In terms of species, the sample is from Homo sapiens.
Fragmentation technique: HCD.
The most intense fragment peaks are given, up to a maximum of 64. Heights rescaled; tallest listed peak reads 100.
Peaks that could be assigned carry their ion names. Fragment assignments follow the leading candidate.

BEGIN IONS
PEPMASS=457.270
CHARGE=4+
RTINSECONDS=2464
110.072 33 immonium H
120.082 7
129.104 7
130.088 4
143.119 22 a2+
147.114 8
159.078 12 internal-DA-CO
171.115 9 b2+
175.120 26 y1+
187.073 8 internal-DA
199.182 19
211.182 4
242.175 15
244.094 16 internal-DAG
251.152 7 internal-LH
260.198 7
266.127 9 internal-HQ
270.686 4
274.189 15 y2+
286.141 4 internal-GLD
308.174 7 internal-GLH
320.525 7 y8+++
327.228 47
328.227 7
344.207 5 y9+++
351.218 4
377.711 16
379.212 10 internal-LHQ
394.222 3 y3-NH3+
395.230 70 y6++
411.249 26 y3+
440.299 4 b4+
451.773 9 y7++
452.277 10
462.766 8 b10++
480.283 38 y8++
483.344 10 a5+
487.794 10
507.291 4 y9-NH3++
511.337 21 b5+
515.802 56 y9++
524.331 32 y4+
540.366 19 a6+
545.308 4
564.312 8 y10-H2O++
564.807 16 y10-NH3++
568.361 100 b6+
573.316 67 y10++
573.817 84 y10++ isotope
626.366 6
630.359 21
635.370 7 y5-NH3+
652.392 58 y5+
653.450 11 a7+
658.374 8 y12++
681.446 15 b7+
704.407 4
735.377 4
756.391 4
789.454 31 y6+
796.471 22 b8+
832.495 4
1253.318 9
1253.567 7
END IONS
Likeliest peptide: LGRLAGLDAGLHQLHVR, very strong
PTMs: none | Monoisotopic mass: 1825.0435 Da | Share of listed intensity explained: 80% | Bonds covered: 14 of 16 | From protein: C-type lectin domain family 11 member A (CLEC11A, Q9Y240) | Residues: 112-128 | Species: Homo sapiens | Precursor neutral mass: 1825.051 Da | Order not fixed by the main ion series: L1-G2, R3-L4